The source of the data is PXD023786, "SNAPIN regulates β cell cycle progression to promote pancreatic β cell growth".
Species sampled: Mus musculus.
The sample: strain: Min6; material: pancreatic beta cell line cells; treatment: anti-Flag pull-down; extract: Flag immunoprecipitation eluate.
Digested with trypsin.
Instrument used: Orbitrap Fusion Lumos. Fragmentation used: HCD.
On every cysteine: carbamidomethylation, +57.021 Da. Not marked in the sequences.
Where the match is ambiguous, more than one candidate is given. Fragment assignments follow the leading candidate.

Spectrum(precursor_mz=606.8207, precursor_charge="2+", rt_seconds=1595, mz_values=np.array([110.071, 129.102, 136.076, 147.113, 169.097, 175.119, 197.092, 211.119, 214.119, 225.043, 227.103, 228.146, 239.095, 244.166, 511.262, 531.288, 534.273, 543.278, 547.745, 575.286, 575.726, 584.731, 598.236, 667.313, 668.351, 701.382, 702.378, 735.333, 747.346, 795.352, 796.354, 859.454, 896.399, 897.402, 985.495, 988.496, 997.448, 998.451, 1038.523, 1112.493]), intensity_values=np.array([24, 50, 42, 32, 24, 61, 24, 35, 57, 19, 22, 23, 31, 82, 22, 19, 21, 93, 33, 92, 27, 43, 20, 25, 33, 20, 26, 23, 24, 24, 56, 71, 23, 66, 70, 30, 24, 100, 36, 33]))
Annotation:
175.12	y(1)
211.12	b(2)-17
228.15	b(2)
511.26	b(5)
702.38	y(6)
985.50	y(9)
1038.52	b(10)
Peptide: ARPADEIAVDR
Estimated confidence: possible, 60%
Precursor neutral mass: 1211.627 Da